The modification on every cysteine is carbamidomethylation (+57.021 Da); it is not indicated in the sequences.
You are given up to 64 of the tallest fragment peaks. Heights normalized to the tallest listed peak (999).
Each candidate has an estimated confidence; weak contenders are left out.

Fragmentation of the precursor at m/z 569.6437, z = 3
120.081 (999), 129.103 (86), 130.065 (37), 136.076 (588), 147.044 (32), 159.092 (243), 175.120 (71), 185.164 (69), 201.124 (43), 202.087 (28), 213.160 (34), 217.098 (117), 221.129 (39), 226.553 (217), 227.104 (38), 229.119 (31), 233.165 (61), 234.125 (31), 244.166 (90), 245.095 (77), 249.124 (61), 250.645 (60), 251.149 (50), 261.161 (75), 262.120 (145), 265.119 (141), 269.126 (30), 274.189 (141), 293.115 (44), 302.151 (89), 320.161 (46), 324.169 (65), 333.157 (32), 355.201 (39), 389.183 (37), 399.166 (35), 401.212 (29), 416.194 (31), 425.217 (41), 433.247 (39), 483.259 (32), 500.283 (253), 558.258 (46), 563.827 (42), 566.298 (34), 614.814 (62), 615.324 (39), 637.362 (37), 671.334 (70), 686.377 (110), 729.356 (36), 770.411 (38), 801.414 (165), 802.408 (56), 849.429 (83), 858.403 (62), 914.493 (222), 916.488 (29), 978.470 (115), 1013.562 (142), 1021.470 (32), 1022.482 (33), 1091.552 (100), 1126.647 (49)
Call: FNATFLVIDADKQPK
Match confidence: 99%
Modifications: none | Elemental formula: C79H123N19O23 | Precursor mass error: +3.1 ppm | Share of listed intensity explained: 41% | Backbone bonds with an ion: 9 of 14 | Source protein: DNA gyrase subunit A (gyrA, H9UC65) | Order not fixed by the main ion series: F1-N2, A10-Q13, P14-K15
Fragment ions:
- imm. F, 120.081
- y1-H2O, 129.103
- a2, 234.125
- y2, 244.166
- b2-NH3, 245.095
- b2, 262.120
- internal ATF-H2O, 302.151
- internal ATF, 320.161
- b3, 333.157
- y3-NH3, 355.201
- y7++, 401.212
- b4-H2O, 416.194
- internal ATFL, 433.247
- y10++, 563.827
- y11++, 637.362
- y6, 686.377
- y7, 801.414
- y8, 914.493
- y9, 1013.562
- y10, 1126.647
Probable co-eluting peptide: YESVHLEYWPEVR/3 at m/z 569.61, with y1 175.120, y2 274.189, b2 293.115, y4 500.283, b6 729.356, y6 849.429, b7 858.403, y7 978.470, b8 1021.470, y8 1091.552

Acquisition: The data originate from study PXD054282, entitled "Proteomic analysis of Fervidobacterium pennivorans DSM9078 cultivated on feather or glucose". The sample is from Fervidobacterium pennivorans DSM 9078. Experimental condition: strain: DSM 9078; genome: CP003260. Digestion: trypsin. Run on Orbitrap Exploris 480.